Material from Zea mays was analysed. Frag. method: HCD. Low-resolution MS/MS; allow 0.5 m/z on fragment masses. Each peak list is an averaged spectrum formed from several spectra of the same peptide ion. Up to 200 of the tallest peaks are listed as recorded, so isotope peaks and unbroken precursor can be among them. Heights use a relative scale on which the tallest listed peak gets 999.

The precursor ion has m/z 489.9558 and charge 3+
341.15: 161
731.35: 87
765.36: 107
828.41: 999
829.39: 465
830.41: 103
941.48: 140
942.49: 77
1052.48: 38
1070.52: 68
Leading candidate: VSLVQIPGKEELR
How sure: 90%
Mods: none | Molecular formula: C65H114N18O20 | Explained intensity: 80% | Bonds covered: 3 of 12
Identified fragments:
| m/z | ion |
|---|---|
| 731.35 | y6 |
| 828.41 | y7 |
| 829.39 | y7 13C |
| 941.48 | y8 |
| 942.49 | y8 13C |
| 1052.48 | y9-NH3 |